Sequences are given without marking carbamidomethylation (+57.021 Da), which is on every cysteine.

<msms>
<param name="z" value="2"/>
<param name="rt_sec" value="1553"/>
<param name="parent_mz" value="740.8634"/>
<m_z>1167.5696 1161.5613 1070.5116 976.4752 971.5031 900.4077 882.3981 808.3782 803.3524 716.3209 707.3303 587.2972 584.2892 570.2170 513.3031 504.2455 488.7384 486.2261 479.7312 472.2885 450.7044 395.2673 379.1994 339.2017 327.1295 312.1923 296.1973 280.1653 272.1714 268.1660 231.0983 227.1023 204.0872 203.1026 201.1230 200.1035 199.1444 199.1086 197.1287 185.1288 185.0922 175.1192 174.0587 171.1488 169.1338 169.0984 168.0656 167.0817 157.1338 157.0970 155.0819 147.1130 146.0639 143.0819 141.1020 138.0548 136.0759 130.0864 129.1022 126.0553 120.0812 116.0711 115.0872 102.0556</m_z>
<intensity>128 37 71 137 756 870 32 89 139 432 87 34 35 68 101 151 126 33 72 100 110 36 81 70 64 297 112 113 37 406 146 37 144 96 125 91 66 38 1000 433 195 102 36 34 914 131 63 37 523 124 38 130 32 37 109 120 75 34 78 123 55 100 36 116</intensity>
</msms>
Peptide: ALEPVAPSPDNAGDK
Posterior probability: 0.99
Lower-ranked matches: none in contention
PTMs: none
Theoretical neutral mass: 1479.7205 Da
Precursor mass error: -5.6 ppm
Explained intensity: 38%
Protein: Tensin 3 (TNS3, A0ABI7X8N7)
Residues: 1275-1289
Protein's organism: Felis catus
Precursor neutral mass: 1479.712 Da
Order not fixed by the main ion series: A1-L2, P9-D10, N11-D14
Peak identities: [(102.06, "immonium E"), (129.10, "y1-H2O"), (130.09, "y1-NH3"), (147.11, "y1"), (157.13, "a2"), (185.13, "b2"), (268.17, "PVA internal"), (327.13, "PDN internal"), (450.70, "y9^2"), (486.23, "y10^2"), (504.25, "y5"), (570.22, "PDNAGD internal"), (584.29, "y12^2"), (716.32, "y7"), (803.35, "y8"), (882.40, "y9-H2O"), (900.41, "y9"), (1070.51, "y11"), (1167.57, "y12")]

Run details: Sample organism: Felis catus. The protein sample was treated with trypsin for digestion. Instrument: Q Exactive HF, HCD.